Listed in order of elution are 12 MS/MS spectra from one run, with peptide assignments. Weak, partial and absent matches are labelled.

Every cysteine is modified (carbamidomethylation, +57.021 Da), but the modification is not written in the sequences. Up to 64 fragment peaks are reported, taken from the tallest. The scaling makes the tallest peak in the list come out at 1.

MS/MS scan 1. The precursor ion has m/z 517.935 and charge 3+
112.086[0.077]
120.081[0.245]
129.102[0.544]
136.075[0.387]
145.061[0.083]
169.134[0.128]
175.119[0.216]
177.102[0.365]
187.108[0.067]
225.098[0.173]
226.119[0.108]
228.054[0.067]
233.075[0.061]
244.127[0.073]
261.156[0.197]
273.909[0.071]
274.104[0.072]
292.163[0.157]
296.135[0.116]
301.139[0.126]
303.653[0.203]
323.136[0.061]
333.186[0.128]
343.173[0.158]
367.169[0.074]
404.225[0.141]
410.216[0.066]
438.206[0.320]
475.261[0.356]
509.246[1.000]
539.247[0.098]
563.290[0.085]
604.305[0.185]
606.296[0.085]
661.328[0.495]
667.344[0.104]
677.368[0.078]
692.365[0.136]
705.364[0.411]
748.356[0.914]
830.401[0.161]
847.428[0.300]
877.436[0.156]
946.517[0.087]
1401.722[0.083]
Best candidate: SHAAAAPVVSGEAAASR
Chance of being right: 99%
Modifications: none
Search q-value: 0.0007
Source protein: Uncharacterized protein (C3747_29g150, A0A2V2X4T4)
Fragment matches: y1 +R at 175.12 | y3 +AS at 333.19 | y4 +A at 404.23 | y5 +A at 475.26 | y6 +E at 604.31 | y7 +G at 661.33 | y8 +S at 748.36 | y9 +V at 847.43 | b2 +SH at 225.10 | b3 +A at 296.14 | b4 +A at 367.17 | b5 +A at 438.21 | b6 +A at 509.25 | b7 +P at 606.30 | b7^2 at 303.65 | b8 +V at 705.36 | y9-NH3 at 830.40 | a5 at 410.22 | a8 at 677.37 | int SG at 145.06 | int VS at 187.11 | int VSG-H2O at 226.12 | int VSG at 244.13 | int SGE at 274.10 | Imm-R-NH3 at 112.09

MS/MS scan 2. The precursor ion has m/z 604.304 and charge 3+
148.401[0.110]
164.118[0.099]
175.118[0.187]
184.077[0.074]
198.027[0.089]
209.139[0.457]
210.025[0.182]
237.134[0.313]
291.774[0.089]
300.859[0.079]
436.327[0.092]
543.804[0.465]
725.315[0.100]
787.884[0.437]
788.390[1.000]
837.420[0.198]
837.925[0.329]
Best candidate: HVGMNAN[Deamidated]GSRIVSSPQR
Chance of being right: 85%
Modifications: deamidation on N7
Fragment matches: y1 +R at 175.12 | y10^2 at 543.80 | y15^2 at 787.88 | y16^2 +V at 837.42 | b2 +HV at 237.13 | a2 at 209.14 | y16^2 isotope at 837.93

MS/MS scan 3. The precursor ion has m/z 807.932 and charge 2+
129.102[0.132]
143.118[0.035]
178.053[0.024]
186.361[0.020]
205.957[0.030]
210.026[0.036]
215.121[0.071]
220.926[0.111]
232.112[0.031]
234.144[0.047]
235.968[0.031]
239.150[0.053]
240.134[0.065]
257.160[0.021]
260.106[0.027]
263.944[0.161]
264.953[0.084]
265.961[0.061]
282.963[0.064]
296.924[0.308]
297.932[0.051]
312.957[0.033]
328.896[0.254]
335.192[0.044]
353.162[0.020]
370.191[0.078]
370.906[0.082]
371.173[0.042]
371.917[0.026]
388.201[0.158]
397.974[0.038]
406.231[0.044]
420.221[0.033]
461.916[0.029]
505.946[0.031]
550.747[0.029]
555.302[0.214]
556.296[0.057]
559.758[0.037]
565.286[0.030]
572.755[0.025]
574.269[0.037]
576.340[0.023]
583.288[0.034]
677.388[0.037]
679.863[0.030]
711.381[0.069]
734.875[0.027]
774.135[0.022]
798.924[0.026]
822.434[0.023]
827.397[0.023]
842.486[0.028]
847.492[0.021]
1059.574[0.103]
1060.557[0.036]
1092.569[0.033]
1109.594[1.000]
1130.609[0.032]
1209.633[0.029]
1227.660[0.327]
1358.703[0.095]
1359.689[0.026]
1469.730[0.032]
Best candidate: KQMPAPDVATVAATSK
Chance of being right: 99%
Modifications: none
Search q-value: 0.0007
Fragment matches: y2 +SK at 234.14 | y3 +T at 335.19 | y4 +A at 406.23 | y6 +VA at 576.34 | y7 +T at 677.39 | y9 +VA at 847.49 | y11 +PD at 1059.57 | y12 +A at 1130.61 | y13 +P at 1227.66 | y14 +M at 1358.70 | y14^2 at 679.86 | b2 +KQ at 257.16 | b3 +M at 388.20 | b5 +PA at 556.30 | b12 at 1209.63 | b15^2 +ATS at 734.88 | y1-H2O at 129.10 | y15-NH3 at 1469.73 | b2-H2O at 239.15 | b2-NH3 at 240.13 | b3-H2O at 370.19 | b3-NH3 at 371.17 | parent-H2O^2 at 798.92

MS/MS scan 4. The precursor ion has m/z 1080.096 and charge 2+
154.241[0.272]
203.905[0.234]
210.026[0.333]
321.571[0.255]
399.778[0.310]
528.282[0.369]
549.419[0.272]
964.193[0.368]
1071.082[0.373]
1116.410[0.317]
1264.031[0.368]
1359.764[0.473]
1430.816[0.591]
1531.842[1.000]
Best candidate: VAAAGSAVTAQSTKEIQEIKR isolated at M+1
Chance of being right: 60%
Fragment matches: y11 at 1359.76 | y12 +A at 1430.82 | y13 +T at 1531.84 | b7 at 528.28 | parent-NH3^2 at 1071.08

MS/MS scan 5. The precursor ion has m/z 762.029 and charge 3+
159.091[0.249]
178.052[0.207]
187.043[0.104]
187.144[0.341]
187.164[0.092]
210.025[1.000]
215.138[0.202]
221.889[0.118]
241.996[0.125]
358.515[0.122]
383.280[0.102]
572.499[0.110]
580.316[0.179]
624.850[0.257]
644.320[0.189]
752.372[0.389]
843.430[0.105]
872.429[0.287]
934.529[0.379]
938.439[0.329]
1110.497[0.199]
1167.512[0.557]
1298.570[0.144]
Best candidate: AAMKNQVELMGGDWGDYKNR isolated at M+1
Chance of being right: 90%
Modifications: none
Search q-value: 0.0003
Fragment matches: y4 at 580.32 | y6 +GD at 752.37 | y7 +W at 938.44 | y9 +GD at 1110.50 | y10 +G at 1167.51 | y11 +M at 1298.57 | b6 at 644.32 | b8 +VE at 872.43 | Imm-W at 159.09

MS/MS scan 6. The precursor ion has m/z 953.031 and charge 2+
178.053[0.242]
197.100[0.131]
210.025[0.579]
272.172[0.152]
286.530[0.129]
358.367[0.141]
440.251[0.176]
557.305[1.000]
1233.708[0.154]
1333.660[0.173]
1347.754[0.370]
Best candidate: SVASLIEKYKLDPSTPR isolated at M+1
Chance of being right: 60%
Fragment matches: y2 +PR at 272.17 | y5 +PST at 557.31 | b12 at 1347.75 | b5-H2O at 440.25

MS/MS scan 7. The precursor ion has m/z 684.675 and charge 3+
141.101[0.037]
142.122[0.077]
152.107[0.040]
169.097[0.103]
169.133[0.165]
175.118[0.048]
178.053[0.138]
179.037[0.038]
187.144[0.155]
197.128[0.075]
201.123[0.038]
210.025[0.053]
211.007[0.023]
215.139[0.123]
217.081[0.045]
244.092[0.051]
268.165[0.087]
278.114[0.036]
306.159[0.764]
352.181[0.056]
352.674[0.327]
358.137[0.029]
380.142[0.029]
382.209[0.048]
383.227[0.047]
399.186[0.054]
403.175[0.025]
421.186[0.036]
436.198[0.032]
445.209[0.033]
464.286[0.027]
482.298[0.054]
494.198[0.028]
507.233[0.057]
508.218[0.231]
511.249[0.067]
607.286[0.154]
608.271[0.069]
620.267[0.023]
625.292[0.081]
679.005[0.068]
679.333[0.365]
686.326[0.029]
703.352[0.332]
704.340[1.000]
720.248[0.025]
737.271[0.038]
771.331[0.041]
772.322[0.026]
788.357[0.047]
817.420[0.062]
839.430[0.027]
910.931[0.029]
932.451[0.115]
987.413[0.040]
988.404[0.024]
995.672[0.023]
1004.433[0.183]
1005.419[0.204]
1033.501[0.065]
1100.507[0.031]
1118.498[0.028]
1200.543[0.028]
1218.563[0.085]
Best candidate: no peptide assigned

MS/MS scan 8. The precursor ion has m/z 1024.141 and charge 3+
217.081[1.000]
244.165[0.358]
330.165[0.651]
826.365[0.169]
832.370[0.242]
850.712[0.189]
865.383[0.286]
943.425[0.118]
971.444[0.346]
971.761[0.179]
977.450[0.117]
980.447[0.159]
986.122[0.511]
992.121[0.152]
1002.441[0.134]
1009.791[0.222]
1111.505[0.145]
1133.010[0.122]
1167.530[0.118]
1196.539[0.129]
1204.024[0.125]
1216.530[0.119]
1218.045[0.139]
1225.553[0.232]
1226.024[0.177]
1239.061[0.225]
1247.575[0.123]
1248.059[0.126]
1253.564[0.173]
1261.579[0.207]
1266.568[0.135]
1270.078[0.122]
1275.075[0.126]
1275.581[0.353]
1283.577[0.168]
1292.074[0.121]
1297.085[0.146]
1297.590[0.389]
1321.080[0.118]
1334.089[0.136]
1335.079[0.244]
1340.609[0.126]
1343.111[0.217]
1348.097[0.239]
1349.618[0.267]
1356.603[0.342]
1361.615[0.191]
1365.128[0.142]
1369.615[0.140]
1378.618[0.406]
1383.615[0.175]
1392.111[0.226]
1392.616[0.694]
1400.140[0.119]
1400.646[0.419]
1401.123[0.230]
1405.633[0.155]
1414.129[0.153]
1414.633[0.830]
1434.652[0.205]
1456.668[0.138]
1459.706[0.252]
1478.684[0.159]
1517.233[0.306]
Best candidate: SELFTDIYVGEQYEHRTTQGTVYAKP with a calcium ion in place of two protons (+37.947 Da) (unlocalised)
Chance of being right: 40%
Fragment matches: y2 +KP at 244.17 | y19^2 at 1133.01 | y22^2 +TDI at 1297.59 | b2 +SE at 217.08 | b3 +L at 330.17 | b22^2 at 1297.09 | b23^2 +Y at 1378.62 | b24^2 +A at 1414.13 | b23-H2O^2 at 1369.62

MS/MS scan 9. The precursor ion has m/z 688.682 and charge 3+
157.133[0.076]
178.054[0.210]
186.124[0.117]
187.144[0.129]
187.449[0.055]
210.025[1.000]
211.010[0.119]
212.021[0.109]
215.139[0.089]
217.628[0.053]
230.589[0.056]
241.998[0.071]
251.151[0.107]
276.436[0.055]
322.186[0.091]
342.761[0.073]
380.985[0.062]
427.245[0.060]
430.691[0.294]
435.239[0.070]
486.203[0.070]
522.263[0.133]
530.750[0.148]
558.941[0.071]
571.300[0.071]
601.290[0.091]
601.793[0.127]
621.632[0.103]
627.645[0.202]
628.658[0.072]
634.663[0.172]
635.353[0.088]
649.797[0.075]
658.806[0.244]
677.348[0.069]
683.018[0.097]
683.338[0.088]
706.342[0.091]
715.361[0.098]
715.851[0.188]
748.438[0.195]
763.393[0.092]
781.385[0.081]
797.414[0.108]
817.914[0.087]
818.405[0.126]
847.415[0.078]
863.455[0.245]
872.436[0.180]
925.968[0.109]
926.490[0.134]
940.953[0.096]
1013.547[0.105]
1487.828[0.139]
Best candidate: ALHSMPGKEVLDLISPRY + a potassium ion in place of a proton (+37.956 Da) (site open)
Chance of being right: 40%
Fragment matches: y3 +PRY at 435.24 | y4 +S at 522.26 | y5 +I at 635.35 | y6 +L at 748.44 | y7 +D at 863.46 | b3 +ALH at 322.19 | b11^2 at 601.29 | b12^2 +D at 658.81 | b13^2 +L at 715.36 | y11-NH3^2 at 677.35 | b9-H2O^2 at 486.20 | b12-H2O^2 at 649.80 | b13-H2O^2 at 706.34 | a2 at 157.13 | parent-NH3^3 at 683.02 | b11^2 isotope at 601.79

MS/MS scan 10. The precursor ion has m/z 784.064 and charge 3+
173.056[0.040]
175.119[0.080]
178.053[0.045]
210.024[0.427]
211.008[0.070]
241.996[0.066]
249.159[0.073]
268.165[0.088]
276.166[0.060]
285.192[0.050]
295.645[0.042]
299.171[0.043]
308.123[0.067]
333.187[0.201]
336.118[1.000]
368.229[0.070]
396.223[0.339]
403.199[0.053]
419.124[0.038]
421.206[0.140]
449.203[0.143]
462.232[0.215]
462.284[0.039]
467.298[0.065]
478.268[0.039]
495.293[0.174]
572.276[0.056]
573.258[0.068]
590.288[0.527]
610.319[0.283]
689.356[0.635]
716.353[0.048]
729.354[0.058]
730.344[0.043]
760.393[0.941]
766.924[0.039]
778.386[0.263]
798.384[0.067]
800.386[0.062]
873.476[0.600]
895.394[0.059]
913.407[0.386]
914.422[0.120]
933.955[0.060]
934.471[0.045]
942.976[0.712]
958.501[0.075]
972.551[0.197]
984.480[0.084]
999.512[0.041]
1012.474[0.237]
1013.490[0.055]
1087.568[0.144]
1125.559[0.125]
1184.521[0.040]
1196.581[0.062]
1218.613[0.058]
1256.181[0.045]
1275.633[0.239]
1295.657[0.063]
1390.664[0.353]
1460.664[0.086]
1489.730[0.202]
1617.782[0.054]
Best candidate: GDYIP[Oxidation]GIKVDGMDVLAVQEGTR isolated at M+1
Chance of being right: 98%
Modifications: oxidation on P5
Source protein: pyruvate dehydrogenase (acetyl-transferring) (LtaPh_1813400, A0A640KF87)
Fragment matches: y1 +R at 175.12 | y2 +T at 276.17 | y3 +G at 333.19 | y4 +E at 462.23 | y5 +Q at 590.29 | y5^2 at 295.65 | y6 +V at 689.36 | y7 +A at 760.39 | y8 +L at 873.48 | y9 +V at 972.55 | y10 +D at 1087.57 | y11 +M at 1218.61 | y12 +G at 1275.63 | y13 +D at 1390.66 | y14 +V at 1489.73 | b2 +GD at 173.06 | b3 +Y at 336.12 | b4 +I at 449.20 | y5-H2O at 572.28 | y5-NH3 at 573.26 | y9-NH3^2 at 478.27 | b14-NH3^2 at 730.34 | a3 at 308.12 | a4 at 421.21 | int AVQ at 299.17 | int DGMD at 419.12

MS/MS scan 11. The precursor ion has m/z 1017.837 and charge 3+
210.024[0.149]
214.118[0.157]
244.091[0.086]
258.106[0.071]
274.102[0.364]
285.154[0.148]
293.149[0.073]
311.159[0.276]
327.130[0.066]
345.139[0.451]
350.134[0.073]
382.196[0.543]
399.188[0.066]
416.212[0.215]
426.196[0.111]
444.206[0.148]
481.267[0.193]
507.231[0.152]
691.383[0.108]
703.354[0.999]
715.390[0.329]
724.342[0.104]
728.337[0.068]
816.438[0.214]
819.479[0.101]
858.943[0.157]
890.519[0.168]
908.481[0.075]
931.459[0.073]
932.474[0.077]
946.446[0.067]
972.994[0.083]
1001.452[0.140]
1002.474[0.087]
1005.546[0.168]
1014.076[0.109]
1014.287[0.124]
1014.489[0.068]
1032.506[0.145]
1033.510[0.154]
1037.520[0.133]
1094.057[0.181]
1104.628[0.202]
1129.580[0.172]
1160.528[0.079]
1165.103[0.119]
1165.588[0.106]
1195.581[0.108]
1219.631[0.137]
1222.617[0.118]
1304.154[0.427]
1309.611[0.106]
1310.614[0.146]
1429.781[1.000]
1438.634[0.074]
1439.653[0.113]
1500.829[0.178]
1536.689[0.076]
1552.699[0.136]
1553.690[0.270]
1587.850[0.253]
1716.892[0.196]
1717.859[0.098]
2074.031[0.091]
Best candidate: TGDAVYDAALEEVESAPIDVDAKQFLQR isolated at M+1
Chance of being right: 99%
Modifications: none
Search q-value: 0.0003
Fragment matches: y5 at 691.38 | y6 +K at 819.48 | y7 +A at 890.52 | y8 +D at 1005.55 | y9 +V at 1104.63 | y10 +D at 1219.63 | y12 +PI at 1429.78 | y12^2 at 715.39 | y13 +A at 1500.83 | y14 +S at 1587.85 | y15 +E at 1716.89 | y15^2 at 858.94 | y16^2 +V at 908.48 | y17^2 +E at 972.99 | y18 +E at 2074.03 | y18^2 at 1037.52 | y19^2 +L at 1094.06 | y20^2 +A at 1129.58 | y21^2 +A at 1165.10 | y22^2 +D at 1222.62 | y23^2 +Y at 1304.15 | b3 +TGD at 274.10 | b4 +A at 345.14 | b5 +V at 444.21 | b4-H2O at 327.13 | b5-H2O at 426.20 | b25-NH3^2 at 1309.61 | a5 at 416.21 | int GDA at 244.09 | int DAA at 258.11 | int YDA at 350.13

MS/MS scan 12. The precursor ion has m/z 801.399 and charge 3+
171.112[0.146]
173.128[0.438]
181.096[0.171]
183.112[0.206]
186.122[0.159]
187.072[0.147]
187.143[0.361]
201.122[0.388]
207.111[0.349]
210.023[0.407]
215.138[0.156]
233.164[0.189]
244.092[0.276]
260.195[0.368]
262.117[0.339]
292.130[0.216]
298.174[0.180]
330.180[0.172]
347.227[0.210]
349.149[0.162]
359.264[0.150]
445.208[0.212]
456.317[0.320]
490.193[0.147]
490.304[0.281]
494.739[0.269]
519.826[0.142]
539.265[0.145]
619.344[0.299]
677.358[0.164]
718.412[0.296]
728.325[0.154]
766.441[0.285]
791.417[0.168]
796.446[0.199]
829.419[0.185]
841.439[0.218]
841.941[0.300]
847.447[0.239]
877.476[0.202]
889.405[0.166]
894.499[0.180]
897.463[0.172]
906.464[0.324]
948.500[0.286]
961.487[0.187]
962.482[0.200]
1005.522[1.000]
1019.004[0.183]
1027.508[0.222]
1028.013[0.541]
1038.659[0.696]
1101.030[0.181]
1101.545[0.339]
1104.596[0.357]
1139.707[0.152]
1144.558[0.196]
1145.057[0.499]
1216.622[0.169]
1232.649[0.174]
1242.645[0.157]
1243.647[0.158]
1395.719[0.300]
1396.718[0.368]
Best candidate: ISFN[Deamidated]EETGKYQVGTEVEMVIK
Chance of being right: 60%
Alternative assignments: ISFNEETGKYQVGTEVEMVIK isolated at M+1 - 15%
Fragment matches (top candidate): y2 +IK at 260.20 | y3 +V at 359.26 | y4 +M at 490.30 | y5 +E at 619.34 | y6 +V at 718.41 | y7 +E at 847.45 | y8 +T at 948.50 | y9 +G at 1005.52 | y10 +V at 1104.60 | y11 +Q at 1232.65 | y12 +Y at 1395.72 | y15^2 +TGK at 841.44 | y19^2 at 1101.55 | y20^2 +S at 1145.06 | b2 +IS at 201.12 | y16-NH3^2 at 897.46 | y17-H2O^2 at 961.49 | y18-H2O^2 at 1019.00 | b2-H2O at 183.11 | b3-H2O at 330.18 | b4-H2O at 445.21 | a2 at 173.13 | int GK at 186.12 | int YQ at 292.13 | y15^2 isotope at 841.94 | y12 isotope at 1396.72

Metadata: Organisms in this study: Leishmania tarentolae and Trypanosoma cruzi cruzi. The digesting enzyme was trypsin. Recorded on Q Exactive.